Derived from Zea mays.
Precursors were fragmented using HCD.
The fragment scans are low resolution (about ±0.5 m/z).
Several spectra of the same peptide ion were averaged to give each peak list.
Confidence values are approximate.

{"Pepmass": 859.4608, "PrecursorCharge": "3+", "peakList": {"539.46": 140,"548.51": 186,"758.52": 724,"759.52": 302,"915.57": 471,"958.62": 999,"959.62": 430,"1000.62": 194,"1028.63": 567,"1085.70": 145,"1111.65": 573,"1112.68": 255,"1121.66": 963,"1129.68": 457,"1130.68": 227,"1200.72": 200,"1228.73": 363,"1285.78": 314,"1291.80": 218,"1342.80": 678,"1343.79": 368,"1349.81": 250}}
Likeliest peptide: RLSTNQNTLTVGGLYTVDPQTAVK
Confidence: probable, 90%
Modifications: none
Formula: C111H186N32O38
Monoisotopic mass: 2575.3606 Da
Explained intensity: 87%
Residues whose order the peaks leave open: R1-T8, T16-V17, D18-K24
What each peak is: 758.52 (y7), 759.52 (y7 M+1), 915.57 (b8), 958.62 (y9), 959.62 (y9 M+1), 1000.62 (a9), 1028.63 (b9), 1111.65 (b10-H2O), 1121.66 (y10), 1129.68 (b10), 1200.72 (a11), 1228.73 (b11), 1285.78 (b12), 1291.80 (y12), 1342.80 (b13), 1343.79 (b13 M+1)